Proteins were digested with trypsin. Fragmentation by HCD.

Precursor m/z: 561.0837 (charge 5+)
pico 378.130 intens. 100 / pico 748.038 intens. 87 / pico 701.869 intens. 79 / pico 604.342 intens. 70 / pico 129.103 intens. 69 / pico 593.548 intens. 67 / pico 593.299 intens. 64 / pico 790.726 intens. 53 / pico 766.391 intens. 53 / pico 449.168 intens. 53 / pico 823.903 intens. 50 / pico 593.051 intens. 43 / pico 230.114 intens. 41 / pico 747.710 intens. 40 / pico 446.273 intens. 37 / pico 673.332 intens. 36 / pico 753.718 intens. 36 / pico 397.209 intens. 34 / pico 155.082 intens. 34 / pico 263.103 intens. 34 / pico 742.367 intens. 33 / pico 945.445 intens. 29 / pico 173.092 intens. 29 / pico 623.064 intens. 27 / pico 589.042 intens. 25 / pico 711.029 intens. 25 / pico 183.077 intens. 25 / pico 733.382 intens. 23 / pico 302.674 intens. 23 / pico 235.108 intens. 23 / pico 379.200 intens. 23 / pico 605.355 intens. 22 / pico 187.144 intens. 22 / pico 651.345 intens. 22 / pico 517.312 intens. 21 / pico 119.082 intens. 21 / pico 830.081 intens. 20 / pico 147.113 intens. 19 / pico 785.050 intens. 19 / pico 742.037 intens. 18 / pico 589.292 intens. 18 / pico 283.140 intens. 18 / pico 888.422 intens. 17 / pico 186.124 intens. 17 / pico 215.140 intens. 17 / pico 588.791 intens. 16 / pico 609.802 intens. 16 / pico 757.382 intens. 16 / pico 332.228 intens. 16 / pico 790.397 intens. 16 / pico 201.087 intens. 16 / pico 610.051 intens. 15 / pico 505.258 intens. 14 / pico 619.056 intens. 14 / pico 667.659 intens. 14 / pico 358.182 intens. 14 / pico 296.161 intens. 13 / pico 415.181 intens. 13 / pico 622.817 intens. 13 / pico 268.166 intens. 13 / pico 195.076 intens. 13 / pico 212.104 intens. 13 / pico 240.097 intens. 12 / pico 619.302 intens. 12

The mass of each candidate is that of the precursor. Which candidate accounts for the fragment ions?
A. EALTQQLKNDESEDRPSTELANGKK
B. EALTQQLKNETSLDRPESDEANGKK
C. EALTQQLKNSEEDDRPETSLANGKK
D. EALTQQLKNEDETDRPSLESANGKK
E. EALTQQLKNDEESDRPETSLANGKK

D: EALTQQLKNEDETDRPSLESANGKK. Series b and y, matched ions: 12 for A, 12 for B, 11 for C, 18 for D and 13 for E.

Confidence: secure, 99%
Peak identities: y1-H2O = 129.10, y1 = 147.11, a2 = 173.09, b2-H2O = 183.08, b2 = 201.09, b3-H2O = 296.16, y6^2 = 302.67, y3 = 332.23, b4-H2O = 397.21, y4 = 446.27, y5 = 517.31, y6 = 604.34, y12^2 = 651.35, y18^3 = 673.33, y13^2 = 701.87, y19^3 = 711.03, y7 = 733.38, y20^3 = 753.72, y14-H2O^2 = 757.38, y14^2 = 766.39, y15^2 = 823.90, y22^3 = 830.08, y16^2 = 888.42, y17^2 = 945.45